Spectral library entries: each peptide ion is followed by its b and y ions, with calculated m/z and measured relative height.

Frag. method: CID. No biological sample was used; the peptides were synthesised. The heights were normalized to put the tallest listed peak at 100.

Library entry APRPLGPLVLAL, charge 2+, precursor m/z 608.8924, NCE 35
```
203.139	1.99 [y2]
316.223	3.93 [y3]
325.198	1.53 [b3]
345.208	0.17 [b7^2]
401.750	1.97 [b8^2]
415.292	2.76 [y4]
422.251	0.06 [b4]
451.285	18.79 [b9^2]
507.827	52.34 [b10^2]
524.847	0.35 [y10^2]
528.376	0.20 [y5]
535.335	2.07 [b5]
543.345	100.00 [b11^2]
573.374	0.43 [y11^2]
592.357	1.04 [b6]
625.428	0.94 [y6]
682.450	1.02 [y7]
689.409	0.06 [b7]
795.534	0.05 [y8]
802.493	3.53 [b8]
892.587	1.48 [y9]
901.562	15.47 [b9]
1014.646	5.58 [b10]
1048.688	0.11 [y10]
1085.683	0.26 [b11]
```

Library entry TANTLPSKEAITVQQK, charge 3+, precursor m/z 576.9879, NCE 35
```
173.092	3.47 [b2]
202.119	0.23 [y3^2]
275.171	3.62 [y2]
287.135	2.69 [b3]
302.177	10.87 [y5^2]
358.719	10.02 [y6^2]
388.183	4.13 [b4]
394.237	2.99 [y7^2]
403.230	18.05 [y3]
407.227	9.28 [b8^2]
458.759	2.35 [y8^2]
471.748	10.89 [b9^2]
501.267	27.54 [b5]
502.298	39.67 [y4]
507.267	48.95 [b10^2]
522.806	7.88 [y9^2]
563.809	68.02 [b11^2]
566.322	14.67 [y10^2]
598.320	4.10 [b6]
603.346	67.82 [y5]
614.848	88.13 [y11^2]
663.867	13.49 [b13^2]
671.390	21.09 [y12^2]
685.352	1.24 [b7]
716.430	27.20 [y6]
721.914	22.41 [y13^2]
727.896	17.54 [b14^2]
778.936	100.00 [y14^2]
787.467	4.49 [y7]
791.925	18.26 [b15^2]
813.446	7.40 [b8]
814.454	4.84 [y15^2]
916.510	2.33 [y8]
942.489	2.65 [b9]
1013.526	15.36 [b10]
1126.610	4.82 [b11]
1228.690	0.18 [y11]
```

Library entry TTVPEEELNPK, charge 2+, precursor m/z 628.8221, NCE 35
```
203.103	2.23 [b2]
244.166	3.34 [y2]
302.171	4.65 [b3]
358.208	3.39 [y3]
399.224	0.19 [b4]
471.293	1.10 [y4]
478.240	55.86 [y8^2]
527.774	36.11 [y9^2]
528.266	36.11 [b5]
578.298	0.31 [y10^2]
600.335	1.52 [y5]
657.309	0.42 [b6]
729.378	2.00 [y6]
786.352	0.45 [b7]
858.420	1.28 [y7]
899.436	1.48 [b8]
955.473	100.00 [y8]
1013.479	2.95 [b9]
1054.542	8.00 [y9]
1110.531	0.14 [b10]
1155.589	0.04 [y10]
```

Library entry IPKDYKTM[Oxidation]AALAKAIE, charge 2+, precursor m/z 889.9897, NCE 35
```
261.145	0.11 [y2]
332.182	0.10 [y3]
339.239	1.64 [b3]
454.266	4.43 [b4]
460.277	4.73 [y4]
467.257	0.43 [y9^2]
497.257	1.87 [b8^2]
531.314	4.33 [y5]
568.294	1.91 [b10^2]
617.329	3.32 [b5]
624.836	2.19 [b11^2]
644.398	3.58 [y6]
660.355	8.10 [b12^2]
663.360	0.69 [y12^2]
715.435	4.59 [y7]
724.403	14.37 [b13^2]
745.424	6.14 [b6]
759.921	46.12 [b14^2]
784.921	26.42 [y14^2]
786.472	1.98 [y8]
816.463	100.00 [b15^2]
833.448	16.72 [y15^2]
846.472	7.58 [b7]
```

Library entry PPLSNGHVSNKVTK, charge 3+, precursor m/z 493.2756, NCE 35
```
147.113	1.35 [y1]
174.118	0.11 [y3^2]
195.113	0.98 [b2]
238.166	0.25 [y4^2]
248.160	3.89 [y2]
295.187	0.09 [y5^2]
308.197	0.82 [b3]
347.229	1.91 [y3]
352.180	32.59 [b7^2]
388.237	10.94 [y7^2]
395.229	0.74 [b4]
401.714	16.75 [b8^2]
445.230	9.16 [b9^2]
475.324	8.73 [y4]
485.277	2.58 [y9^2]
502.251	1.57 [b10^2]
509.272	1.56 [b5]
542.299	1.27 [y10^2]
566.293	11.88 [b6]
566.299	11.88 [b11^2]
585.815	7.17 [y11^2]
589.367	3.59 [y5]
615.833	19.01 [b12^2]
642.357	17.10 [y12^2]
666.357	23.19 [b13^2]
676.399	34.77 [y6]
690.883	100.00 [y13^2]
703.352	21.41 [b7]
775.467	15.28 [y7]
802.421	1.17 [b8]
889.453	0.60 [b9]
912.526	0.12 [y8]
969.548	0.24 [y9]
1003.496	0.27 [b10]
1170.623	0.24 [y11]
```

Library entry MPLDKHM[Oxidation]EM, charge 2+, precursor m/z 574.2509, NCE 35
```
229.101	2.78 [b2]
279.101	1.13 [y2]
282.101	0.06 [y4^2]
293.157	0.09 [b5^2]
342.185	11.95 [b3]
346.149	0.54 [y5^2]
403.662	2.29 [y6^2]
426.136	9.11 [y3]
435.204	3.56 [b7^2]
457.212	13.92 [b4]
460.204	17.81 [y7^2]
499.725	32.67 [b8^2]
508.731	100.00 [y8^2]
563.195	11.06 [y4]
585.307	6.05 [b5]
691.290	11.63 [y5]
722.365	2.79 [b6]
806.317	14.76 [y6]
869.401	3.45 [b7]
919.401	15.59 [y7]
998.443	1.53 [b8]
1016.454	14.65 [y8]
```

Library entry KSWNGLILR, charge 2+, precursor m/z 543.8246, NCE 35
```
175.119	7.36 [y1]
216.134	4.96 [b2]
286.200	0.17 [y5^2]
287.143	0.19 [b5^2]
288.203	7.60 [y2]
343.221	0.88 [y6^2]
400.227	0.48 [b7^2]
401.287	11.29 [y3]
402.214	3.97 [b3]
436.261	1.86 [y7^2]
479.777	1.09 [y8^2]
514.371	7.90 [y4]
516.257	4.73 [b4]
571.393	29.74 [y5]
573.278	0.57 [b5]
685.436	33.57 [y6]
686.362	13.26 [b6]
799.446	5.40 [b7]
871.515	52.88 [y7]
912.530	7.75 [b8]
958.547	100.00 [y8]
```

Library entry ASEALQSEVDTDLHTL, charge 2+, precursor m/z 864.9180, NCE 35
```
288.119	5.40 [b3]
359.156	9.84 [b4]
370.208	9.49 [y3]
457.235	0.26 [y8^2]
472.240	17.99 [b5]
483.293	9.36 [y4]
565.272	2.11 [y10^2]
598.320	25.34 [y5]
600.299	21.34 [b6]
629.302	1.70 [y11^2]
685.844	2.67 [y12^2]
687.331	10.41 [b7]
699.367	26.22 [y6]
721.362	2.37 [y13^2]
748.847	9.44 [b14^2]
785.883	4.73 [y14^2]
799.371	15.73 [b15^2]
814.394	75.98 [y7]
816.373	20.52 [b8]
829.399	2.21 [y15^2]
913.463	51.76 [y8]
915.442	26.68 [b9]
1030.469	18.13 [b10]
1042.505	31.59 [y9]
1129.537	100.00 [y10]
1131.516	20.59 [b11]
1246.543	11.43 [b12]
1257.596	41.67 [y11]
1359.627	10.32 [b13]
1370.680	14.25 [y12]
1441.717	6.40 [y13]
1496.686	2.33 [b14]
1570.760	0.17 [y14]
```

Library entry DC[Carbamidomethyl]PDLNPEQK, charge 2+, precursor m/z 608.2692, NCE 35
```
275.171	2.12 [y2]
276.065	27.03 [b2]
308.158	0.14 [y5^2]
373.118	9.34 [b3]
404.214	1.89 [y3]
422.214	3.70 [y7^2]
470.740	35.50 [y8^2]
488.145	2.31 [b4]
501.267	23.95 [y4]
550.756	7.43 [y9^2]
601.229	10.65 [b5]
615.310	7.53 [y5]
715.272	14.17 [b6]
728.394	3.96 [y6]
812.324	0.53 [b7]
843.421	1.77 [y7]
940.473	100.00 [y8]
941.367	27.05 [b8]
1069.426	5.70 [b9]
1100.504	0.14 [y9]
```